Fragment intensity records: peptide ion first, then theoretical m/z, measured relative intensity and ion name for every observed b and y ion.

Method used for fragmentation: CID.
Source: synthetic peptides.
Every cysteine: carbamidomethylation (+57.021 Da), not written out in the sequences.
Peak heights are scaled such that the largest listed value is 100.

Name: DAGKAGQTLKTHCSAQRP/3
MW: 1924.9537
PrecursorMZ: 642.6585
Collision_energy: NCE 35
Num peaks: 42
187.071 1 b2
222.116 1 b5^2+
244.093 1 b3
272.172 1 y2
359.669 1 y6^2+
365.180 1 b8^2+
372.188 4 b4
400.230 3 y3
421.722 1 b9^2+
428.198 9 y7^2+
443.225 6 b5
471.267 5 y4
478.722 11 y8^2+
485.769 3 b10^2+
500.246 1 b6
536.293 6 b11^2+
542.769 7 y9^2+
558.299 12 y5
599.311 7 y10^2+
604.823 100 b12^2+
628.305 8 b7
649.835 3 y11^2+
684.838 7 b13^2+
713.865 5 y12^2+
718.330 20 y6
728.354 1 b14^2+
729.353 4 b8
742.375 53 y13^2+
763.873 2 b15^2+
777.894 95 y14^2+
827.902 1 b16^2+
842.437 8 b9
855.389 15 y7
870.452 14 y16^2+
905.952 4 b17^2+
905.971 4 y17^2+
956.437 12 y8
970.532 4 b10
1071.579 1 b11
1084.532 4 y9
1197.616 1 y10
1208.638 1 b12

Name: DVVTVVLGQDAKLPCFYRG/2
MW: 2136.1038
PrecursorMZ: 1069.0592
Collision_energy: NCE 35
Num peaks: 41
314.171 1 b3
395.204 2 y3
415.219 4 b4
514.287 6 b5
542.272 2 y4
556.289 1 y9^2+
613.343 12 b12^2+
613.356 12 b6
677.832 1 y11^2+
702.303 2 y5
706.343 3 y12^2+
718.411 1 b14^2+
726.440 7 b7
762.885 2 y13^2+
783.461 8 b8
799.356 100 y6
812.419 8 y14^2+
861.953 1 y15^2+
871.961 1 b16^2+
911.520 4 b9
912.440 44 y7
912.477 44 y16^2+
953.493 1 b17^2+
962.011 1 y17^2+
1026.547 5 b10
1040.535 10 y8
1097.584 4 b11
1111.572 27 y9
1225.679 2 b12
1226.599 12 y10
1338.763 30 b13
1354.657 5 y11
1411.679 25 y12
1435.816 1 b14
1524.763 10 y13
1595.846 1 b15
1623.831 5 y14
1722.900 1 y15
1742.915 1 b16
1823.947 1 y16
1905.978 1 b17

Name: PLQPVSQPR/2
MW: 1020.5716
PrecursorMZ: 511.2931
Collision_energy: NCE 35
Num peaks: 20
175.119 1 y1
211.144 10 b2
244.135 1 y4^2+
272.172 8 y2
293.669 1 y5^2+
339.203 50 b3
342.195 1 y6^2+
400.230 2 y3
406.225 8 y7^2+
436.255 1 b4
462.767 1 y8^2+
487.262 7 y4
535.324 2 b5
586.331 2 y5
622.356 1 b6
683.383 100 y6
750.414 2 b7
811.442 21 y7
847.467 1 b8
924.526 1 y8

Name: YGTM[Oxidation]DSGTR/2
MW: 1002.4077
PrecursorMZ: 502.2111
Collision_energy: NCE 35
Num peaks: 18
175.119 11 y1
221.092 11 b2
268.127 3 y5^2+
276.167 20 y2
322.140 23 b3
333.188 27 y3
392.169 93 y7^2+
420.220 84 y4
420.679 84 y8^2+
469.175 100 b4
535.247 58 y5
584.202 36 b5
671.234 22 b6
682.282 55 y6
728.256 7 b7
783.330 26 y7
829.303 7 b8
840.352 32 y8

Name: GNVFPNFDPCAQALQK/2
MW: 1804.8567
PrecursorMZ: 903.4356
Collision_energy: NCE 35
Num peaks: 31
271.140 5 b3
275.171 1 y2
388.255 6 y3
418.208 9 b4
458.239 2 y8^2+
459.293 4 y4
515.261 1 b5
587.351 7 y5
589.287 2 y10^2+
629.304 3 b6
646.309 4 y11^2+
658.388 5 y6
694.835 100 y12^2+
768.369 33 y13^2+
776.373 13 b7
817.903 6 y14^2+
818.419 6 y7
891.400 16 b8
915.472 48 y8
988.452 3 b9
1030.499 23 y9
1148.483 5 b10
1177.567 9 y10
1219.520 4 b11
1291.610 4 y11
1347.579 2 b12
1388.663 61 y12
1418.616 4 b13
1531.700 3 b14
1535.731 1 y13
1659.758 6 b15

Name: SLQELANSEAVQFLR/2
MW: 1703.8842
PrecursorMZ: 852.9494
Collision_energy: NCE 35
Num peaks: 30
288.203 8 y2
329.182 3 b3
435.271 45 y3
458.225 11 b4
475.259 2 y8^2+
532.280 1 y9^2+
563.330 100 y4
567.799 1 y10^2+
571.309 19 b5
624.341 14 y11^2+
642.346 29 b6
662.398 40 y5
733.436 44 y6
752.891 22 y13^2+
756.389 10 b7
809.433 5 y14^2+
843.421 43 b8
862.478 31 y7
949.510 39 y8
972.463 13 b9
1043.500 22 b10
1063.553 70 y9
1134.590 63 y10
1142.569 49 b11
1247.674 16 y11
1270.627 25 b12
1376.717 10 y12
1417.696 13 b13
1504.775 1 y13
1530.780 18 b14

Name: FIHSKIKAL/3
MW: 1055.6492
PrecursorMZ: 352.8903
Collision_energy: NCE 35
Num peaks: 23
132.102 5 y1
166.121 1 y3^2+
199.613 1 b3^2+
203.139 4 y2
222.663 4 y4^2+
243.129 1 b4^2+
261.160 11 b2
286.710 6 y5^2+
307.176 14 b5^2+
330.226 22 y6^2+
331.234 16 y3
363.719 1 b6^2+
398.756 100 y7^2+
427.766 5 b7^2+
444.318 9 y4
455.298 58 y8^2+
463.285 23 b8^2+
485.251 2 b4
572.413 1 y5
613.346 1 b5
659.445 3 y6
726.430 1 b6
796.504 1 y7

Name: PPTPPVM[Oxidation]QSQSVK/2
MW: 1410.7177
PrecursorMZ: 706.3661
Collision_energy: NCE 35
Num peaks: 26
246.181 4 y2
296.160 30 b3
333.213 5 y3
393.213 1 b4
412.203 1 y7^2+
461.272 3 y4
490.266 1 b5
510.263 11 y9^2+
548.304 5 y5
558.790 100 y10^2+
589.334 11 b6
609.313 34 y11^2+
657.840 28 y12^2+
676.362 8 y6
736.370 5 b7
823.398 6 y7
864.428 9 b8
922.466 3 y8
951.460 9 b9
1019.519 17 y9
1079.519 6 b10
1116.572 71 y10
1166.551 7 b11
1217.620 10 y11
1265.620 12 b12
1314.672 4 y12